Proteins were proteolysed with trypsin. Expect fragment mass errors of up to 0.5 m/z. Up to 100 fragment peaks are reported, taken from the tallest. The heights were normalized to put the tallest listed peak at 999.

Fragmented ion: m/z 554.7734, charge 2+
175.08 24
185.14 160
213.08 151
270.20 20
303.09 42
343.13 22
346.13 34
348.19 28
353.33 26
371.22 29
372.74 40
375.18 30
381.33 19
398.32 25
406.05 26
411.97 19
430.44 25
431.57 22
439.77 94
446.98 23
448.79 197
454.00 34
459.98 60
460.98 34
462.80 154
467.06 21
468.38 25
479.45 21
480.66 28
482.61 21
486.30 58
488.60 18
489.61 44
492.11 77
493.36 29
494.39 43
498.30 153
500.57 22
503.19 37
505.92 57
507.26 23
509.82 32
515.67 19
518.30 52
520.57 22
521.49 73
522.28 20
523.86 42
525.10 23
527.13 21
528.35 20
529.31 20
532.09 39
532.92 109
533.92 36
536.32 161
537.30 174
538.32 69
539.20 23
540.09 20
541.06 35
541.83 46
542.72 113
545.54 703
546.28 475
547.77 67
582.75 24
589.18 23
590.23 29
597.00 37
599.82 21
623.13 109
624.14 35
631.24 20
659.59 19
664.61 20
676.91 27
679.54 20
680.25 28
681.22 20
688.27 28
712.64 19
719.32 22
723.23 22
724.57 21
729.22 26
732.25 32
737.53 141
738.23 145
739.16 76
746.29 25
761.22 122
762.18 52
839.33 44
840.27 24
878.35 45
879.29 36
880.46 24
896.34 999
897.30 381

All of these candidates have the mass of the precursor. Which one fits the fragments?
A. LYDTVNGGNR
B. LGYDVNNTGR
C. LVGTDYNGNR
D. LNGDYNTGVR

LVGTDYNGNR, candidate C.

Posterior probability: 0.99
Annotated peaks:
* 175.08 = y1
* 185.14 = a2
* 213.08 = b2
* 270.20 = b3
* 343.13 = a4
* 346.13 = y3
* 371.22 = b4
* 439.77 = y8-18^2+
* 448.79 = y8^2+
* 486.30 = b5
* 498.30 = y9^2+
* 545.54 = parent-18^2+
* 623.13 = y5
* 624.14 = y5 iso1
* 631.24 = b6-18
* 738.23 = y6
* 739.16 = y6 iso1
* 746.29 = b7-17
* 839.33 = y7
* 840.27 = y7 iso1
* 878.35 = y8-18
* 896.34 = y8
* 897.30 = y8 iso1